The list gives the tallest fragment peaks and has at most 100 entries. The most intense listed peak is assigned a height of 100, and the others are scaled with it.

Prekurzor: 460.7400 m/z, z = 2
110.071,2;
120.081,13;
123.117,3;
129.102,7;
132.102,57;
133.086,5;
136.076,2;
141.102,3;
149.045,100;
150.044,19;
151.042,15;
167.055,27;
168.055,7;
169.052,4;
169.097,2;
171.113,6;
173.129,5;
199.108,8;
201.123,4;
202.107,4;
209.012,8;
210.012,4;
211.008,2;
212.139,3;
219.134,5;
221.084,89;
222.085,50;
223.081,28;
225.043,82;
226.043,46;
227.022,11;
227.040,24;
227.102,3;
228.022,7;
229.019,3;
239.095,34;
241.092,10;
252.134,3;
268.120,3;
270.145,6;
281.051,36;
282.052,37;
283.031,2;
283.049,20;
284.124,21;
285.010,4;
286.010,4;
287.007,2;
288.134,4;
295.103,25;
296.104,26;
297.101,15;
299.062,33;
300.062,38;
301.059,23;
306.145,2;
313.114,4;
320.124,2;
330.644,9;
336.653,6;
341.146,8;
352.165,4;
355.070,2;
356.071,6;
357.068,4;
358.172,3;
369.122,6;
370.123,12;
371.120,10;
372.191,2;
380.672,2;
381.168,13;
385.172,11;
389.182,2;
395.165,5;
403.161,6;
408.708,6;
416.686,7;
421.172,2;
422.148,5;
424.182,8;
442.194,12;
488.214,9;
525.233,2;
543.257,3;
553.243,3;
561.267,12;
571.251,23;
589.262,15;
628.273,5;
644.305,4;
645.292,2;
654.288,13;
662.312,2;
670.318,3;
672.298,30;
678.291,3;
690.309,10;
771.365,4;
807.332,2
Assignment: TPADGFTVL
Conf.: 99%
Close rivals: none in contention
PTMs: none | Elemental formula: C42H65N9O14 | Monoisotopic mass: 919.4651 Da | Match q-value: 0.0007 | From protein: Core histone macro-H2A.1 (MACROH2A1, O75367) | Protein's organism: Homo sapiens | Measured neutral mass: 919.465 Da
Annotation: 132.102 y1; 199.108 b2; 270.145 b3; 385.172 b4; 442.194 b5; 589.262 b6; 690.309 b7; 252.134 b3-H2O; 424.182 b5-H2O; 571.251 b6-H2O; 672.298 b7-H2O; 771.365 b8-H2O; 171.113 a2; 561.267 a6; 662.312 a7; 120.081 imm(F)

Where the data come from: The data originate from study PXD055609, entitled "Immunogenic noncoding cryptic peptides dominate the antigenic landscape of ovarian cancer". This sample is of Homo sapiens origin. Sample details: clinical group: metastatic ovarian cancer; extract: HLA class I immunopeptidome. Protease: none. Mass spectrometer: Orbitrap Eclipse. Fragmentation method: HCD.